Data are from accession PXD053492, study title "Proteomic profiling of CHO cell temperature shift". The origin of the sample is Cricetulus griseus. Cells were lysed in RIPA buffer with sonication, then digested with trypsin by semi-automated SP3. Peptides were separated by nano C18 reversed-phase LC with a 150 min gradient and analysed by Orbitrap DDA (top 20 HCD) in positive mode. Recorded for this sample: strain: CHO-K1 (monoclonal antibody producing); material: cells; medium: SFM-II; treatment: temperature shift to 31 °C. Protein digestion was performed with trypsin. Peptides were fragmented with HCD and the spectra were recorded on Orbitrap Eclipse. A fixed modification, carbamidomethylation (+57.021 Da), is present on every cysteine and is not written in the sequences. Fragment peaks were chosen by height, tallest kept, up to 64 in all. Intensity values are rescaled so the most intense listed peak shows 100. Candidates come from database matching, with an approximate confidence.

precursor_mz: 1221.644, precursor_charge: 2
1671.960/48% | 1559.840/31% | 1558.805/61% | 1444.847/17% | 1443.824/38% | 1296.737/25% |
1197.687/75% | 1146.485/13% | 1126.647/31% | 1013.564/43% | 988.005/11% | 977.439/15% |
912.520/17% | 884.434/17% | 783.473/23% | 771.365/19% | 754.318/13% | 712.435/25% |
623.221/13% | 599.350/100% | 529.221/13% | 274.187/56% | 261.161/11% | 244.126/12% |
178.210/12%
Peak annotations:
| m/z | ion |
|---|---|
| 274.187 | y2+ |
| 599.350 | y5+ |
| 712.435 | y6+ |
| 783.473 | y7+ |
| 912.520 | y8+ |
| 1013.564 | y9+ |
| 1126.647 | y10+ |
| 1197.687 | y11+ |
| 1296.737 | y12+ |
| 1443.824 | y13+ |
| 529.221 | b5+ |
| 884.434 | b8+ |
| 754.318 | b7-NH3+ |
Best candidate: GLNEDELLDFVALTEALPLDVR
How sure: 99%
Other contenders: n/a
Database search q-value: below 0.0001
Measured neutral mass: 2441.273 Da